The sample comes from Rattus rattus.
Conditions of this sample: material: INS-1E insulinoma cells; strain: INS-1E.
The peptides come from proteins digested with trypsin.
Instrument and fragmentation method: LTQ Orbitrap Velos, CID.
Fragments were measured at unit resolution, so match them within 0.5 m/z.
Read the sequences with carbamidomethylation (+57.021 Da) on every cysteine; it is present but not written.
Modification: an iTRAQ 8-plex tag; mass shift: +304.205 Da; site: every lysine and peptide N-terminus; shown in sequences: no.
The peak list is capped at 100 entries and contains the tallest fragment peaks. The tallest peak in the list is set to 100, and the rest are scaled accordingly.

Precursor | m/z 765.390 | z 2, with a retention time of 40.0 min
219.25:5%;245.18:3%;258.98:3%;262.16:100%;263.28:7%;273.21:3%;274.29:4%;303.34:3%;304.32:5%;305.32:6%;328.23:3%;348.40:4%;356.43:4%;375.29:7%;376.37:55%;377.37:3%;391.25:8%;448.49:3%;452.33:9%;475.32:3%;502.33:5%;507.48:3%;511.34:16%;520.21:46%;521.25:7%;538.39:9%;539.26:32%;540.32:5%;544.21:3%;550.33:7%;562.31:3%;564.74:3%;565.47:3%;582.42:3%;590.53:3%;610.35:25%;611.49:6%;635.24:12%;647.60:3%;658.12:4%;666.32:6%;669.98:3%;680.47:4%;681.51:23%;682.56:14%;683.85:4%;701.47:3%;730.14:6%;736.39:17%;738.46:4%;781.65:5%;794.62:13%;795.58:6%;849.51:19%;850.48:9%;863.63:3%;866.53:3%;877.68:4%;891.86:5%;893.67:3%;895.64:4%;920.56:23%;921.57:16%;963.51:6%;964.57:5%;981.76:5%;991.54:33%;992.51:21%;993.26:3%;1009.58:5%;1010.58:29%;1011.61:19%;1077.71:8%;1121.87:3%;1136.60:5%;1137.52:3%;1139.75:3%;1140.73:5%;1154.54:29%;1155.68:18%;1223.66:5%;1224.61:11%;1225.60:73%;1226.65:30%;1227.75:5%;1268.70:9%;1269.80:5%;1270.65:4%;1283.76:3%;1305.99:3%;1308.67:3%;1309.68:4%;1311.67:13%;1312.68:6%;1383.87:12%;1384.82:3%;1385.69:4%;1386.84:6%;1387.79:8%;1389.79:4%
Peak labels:
- 262.16: y2+ +SR
- 391.25: y3+ +E
- 520.21: y4+ +E
- 635.24: y5+ +D
- 736.39: y6+ +T
- 849.51: y7+ +L
- 920.56: y8+ +A
- 991.54: y9+ +A
- 1154.54: y10+ +Y
- 376.37: b1+ +A
- 539.26: b2+ +Y
- 610.35: b3+ +A
- 681.51: b4+ +A
- 794.62: b5+ +L
- 895.64: b6+ +T
- 1010.58: b7+ +D
- 1139.75: b8+ +E
- 1268.70: b9+ +E
- 245.18: y2-NH3+
- 502.33: y4-H2O+
- 1136.60: y10-H2O+
- 877.68: b6-H2O+
- 348.40: a1+
- 511.34: a2+
- 582.42: a3+
- 377.37: b1+ M+1
- 540.32: b2+ M+1
- 611.49: b3+ M+1
- 795.58: b5+ M+1
- 850.48: y7+ M+1
- 921.57: y8+ M+1
- 1011.61: b7+ M+1
- 1155.68: y10+ M+1
- 1269.80: b9+ M+1
Proposed peptide: AYAALTDEESR [0.99]
Calculated monoisotopic mass: 1528.7676 Da | Backbone bonds with an ion: 9 of 10 | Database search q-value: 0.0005 | Observed mass: 1528.765 Da